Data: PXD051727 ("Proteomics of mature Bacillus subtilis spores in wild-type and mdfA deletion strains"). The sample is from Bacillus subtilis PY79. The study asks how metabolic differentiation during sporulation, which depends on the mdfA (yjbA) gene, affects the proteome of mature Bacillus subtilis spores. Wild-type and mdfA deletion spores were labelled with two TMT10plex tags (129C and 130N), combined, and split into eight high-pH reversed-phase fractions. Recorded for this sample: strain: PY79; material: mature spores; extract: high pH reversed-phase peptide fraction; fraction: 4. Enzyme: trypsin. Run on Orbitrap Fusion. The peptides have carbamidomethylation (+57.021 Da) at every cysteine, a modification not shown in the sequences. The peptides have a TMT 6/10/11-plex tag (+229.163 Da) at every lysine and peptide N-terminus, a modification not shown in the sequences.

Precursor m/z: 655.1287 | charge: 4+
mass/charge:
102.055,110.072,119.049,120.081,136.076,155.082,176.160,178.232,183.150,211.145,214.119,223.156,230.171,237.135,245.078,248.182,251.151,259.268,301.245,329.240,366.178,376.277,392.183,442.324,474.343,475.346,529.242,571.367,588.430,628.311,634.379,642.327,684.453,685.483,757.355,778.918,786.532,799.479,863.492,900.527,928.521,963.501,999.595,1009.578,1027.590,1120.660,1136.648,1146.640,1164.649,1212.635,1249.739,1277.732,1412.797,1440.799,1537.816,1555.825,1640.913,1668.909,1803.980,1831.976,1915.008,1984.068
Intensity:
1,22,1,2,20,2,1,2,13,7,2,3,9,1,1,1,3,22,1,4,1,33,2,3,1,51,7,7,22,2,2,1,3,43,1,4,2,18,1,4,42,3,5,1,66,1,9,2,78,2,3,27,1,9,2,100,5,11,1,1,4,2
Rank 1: VLELDEVHIYDLYTPLVK
Chance of being right: 99%
Not ruled out: none
Elemental formula: C118[13C]8H199N23[15N]2O34; Precursor error: +1.4 ppm; Explained intensity: 93%; Source protein: Oligopeptidase PepF (pepF, O31605); Precursor neutral mass: 2616.486 Da; Order taken from the database: none
Ion assignments: 376.28 y1 | 475.35 y2 | 588.43 y3 | 685.48 y4 | 786.53 y5 | 329.24 b1 | 442.32 b2 | 571.37 b3 | 684.45 b4 | 799.48 b5 | 928.52 b6 | 1027.59 b7 | 1164.65 b8 | 1277.73 b9 | 1440.80 b10 | 1555.83 b11 | 1668.91 b12 | 1831.98 b13 | 1009.58 b7-H2O | 1146.64 b8-H2O | 1537.82 b11-H2O | 1915.01 b14-H2O | 301.25 a1 | 900.53 a6 | 999.60 a7 | 1136.65 a8 | 1249.74 a9 | 1412.80 a10 | 1640.91 a12 | 1803.98 a13 | 183.15 int PL-CO | 211.15 int PL | 223.16 int HI-CO | 237.14 int VH | 245.08 int DE | 251.15 int HI | 366.18 int EVH | 392.18 int IYD | 529.24 int HIYD | 102.06 imm. E | 110.07 imm. H | 136.08 imm. Y | 230.17 whole tag